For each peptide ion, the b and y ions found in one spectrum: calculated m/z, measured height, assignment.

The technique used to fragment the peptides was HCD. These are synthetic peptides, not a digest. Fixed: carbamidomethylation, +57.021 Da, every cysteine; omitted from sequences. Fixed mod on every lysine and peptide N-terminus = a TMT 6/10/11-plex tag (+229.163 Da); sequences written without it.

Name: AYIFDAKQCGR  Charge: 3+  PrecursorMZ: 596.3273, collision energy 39
175.119 : 13 <y1>
232.140 : 5 <y2>
301.207 : 29 <b1>
392.171 : 6 <y3>
439.247 : 4 <y5(2+)>
464.271 : 37 <b2>
474.766 : 100 <y6(2+)>
520.230 : 5 <y4>
532.279 : 4 <y7(2+)>
577.355 : 29 <b3>
605.814 : 8 <y8(2+)>
634.376 : 18 <b7(2+)>
662.356 : 8 <y9(2+)>
698.405 : 7 <b8(2+)>
724.423 : 6 <b4>
743.887 : 14 <y10(2+)>
778.421 : 2 <b9(2+)>
806.932 : 8 <b10(2+)>
839.450 : 30 <b5>
877.488 : 1 <y5>
910.487 : 2 <b6>
948.525 : 4 <y6>
1063.552 : 2 <y7>
1210.620 : 3 <y8>

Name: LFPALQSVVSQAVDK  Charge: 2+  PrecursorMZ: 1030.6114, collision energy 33
343.254 : 66 <b1>
376.276 : 81 <y1>
490.323 : 100 <b2>
491.303 : 27 <y2>
587.375 : 3 <b3>
590.371 : 11 <y3>
658.413 : 15 <b4>
661.408 : 15 <y4>
771.497 : 15 <b5>
785.954 : 5 <y13(2+)>
789.467 : 6 <y5>
859.488 : 9 <y14(2+)>
876.499 : 23 <y6>
899.555 : 12 <b6>
975.567 : 17 <y7>
986.587 : 7 <b7>
1074.636 : 5 <y8>
1085.656 : 8 <b8>
1161.668 : 11 <y9>
1184.724 : 8 <b9>
1271.756 : 3 <b10>
1289.726 : 7 <y10>
1399.815 : 2 <b11>
1402.810 : 3 <y11>
1470.852 : 2 <b12>
1473.847 : 2 <y12>
1569.920 : 2 <b13>
1570.900 : 18 <y13>
1684.947 : 4 <b14>
1717.969 : 4 <y14>

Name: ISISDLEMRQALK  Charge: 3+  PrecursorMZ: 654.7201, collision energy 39
343.254 : 30 <b1>
376.276 : 35 <y1>
422.782 : 3 <y5(2+)>
430.286 : 17 <b2>
488.302 : 86 <y6(2+)>
543.370 : 11 <b3>
552.823 : 2 <y7(2+)>
560.397 : 22 <y3>
609.366 : 100 <y8(2+)>
630.402 : 6 <b4>
637.852 : 12 <b9(2+)>
666.879 : 2 <y9(2+)>
688.456 : 21 <y4>
701.882 : 3 <b10(2+)>
710.395 : 8 <y10(2+)>
737.400 : 4 <b11(2+)>
745.429 : 65 <b5>
766.937 : 6 <y11(2+)>
793.942 : 5 <b12(2+)>
810.453 : 37 <y12(2+)>
844.557 : 1 <y5>
858.513 : 14 <b6>
975.597 : 1 <y6>
987.556 : 27 <b7>
1118.596 : 3 <b8>
1217.724 : 1 <y8>